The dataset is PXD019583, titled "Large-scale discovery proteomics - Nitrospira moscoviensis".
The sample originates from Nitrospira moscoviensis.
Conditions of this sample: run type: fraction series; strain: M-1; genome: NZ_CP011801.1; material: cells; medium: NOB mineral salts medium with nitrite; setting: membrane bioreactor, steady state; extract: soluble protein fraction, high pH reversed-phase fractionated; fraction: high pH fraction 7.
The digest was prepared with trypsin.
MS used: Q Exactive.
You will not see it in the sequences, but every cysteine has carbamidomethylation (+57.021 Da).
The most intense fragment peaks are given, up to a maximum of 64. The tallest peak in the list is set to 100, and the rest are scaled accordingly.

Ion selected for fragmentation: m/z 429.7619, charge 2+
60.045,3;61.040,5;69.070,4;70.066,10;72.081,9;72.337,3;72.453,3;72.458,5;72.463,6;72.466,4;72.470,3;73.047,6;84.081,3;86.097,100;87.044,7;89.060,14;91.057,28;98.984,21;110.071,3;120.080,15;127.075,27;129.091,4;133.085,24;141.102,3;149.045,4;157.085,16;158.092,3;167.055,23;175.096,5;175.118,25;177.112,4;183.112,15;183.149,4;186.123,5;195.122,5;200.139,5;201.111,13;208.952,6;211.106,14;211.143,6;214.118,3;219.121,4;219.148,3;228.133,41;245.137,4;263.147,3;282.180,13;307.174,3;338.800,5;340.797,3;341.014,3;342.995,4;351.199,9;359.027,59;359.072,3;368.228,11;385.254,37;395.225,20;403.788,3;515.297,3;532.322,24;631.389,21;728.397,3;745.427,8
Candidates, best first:
1. LNVFPIR - 0.50
2. LNVFPLR - 0.50
Identified fragments, taking the likeliest candidate: [(70.066, "Imm-P"), (72.081, "Imm-V"), (86.097, "Imm-L/I"), (120.080, "Imm-F"), (158.092, "y1-17"), (175.118, "y1"), (183.149, "int(PI-28)"), (186.123, "int(NV-28)"), (200.139, "a2"), (211.106, "b2-17"), (211.143, "int(PI)"), (214.118, "int(NV)"), (228.133, "b2"), (368.228, "y3-17"), (385.254, "y3"), (515.297, "y4-17"), (532.322, "y4"), (631.389, "y5"), (745.427, "y6")]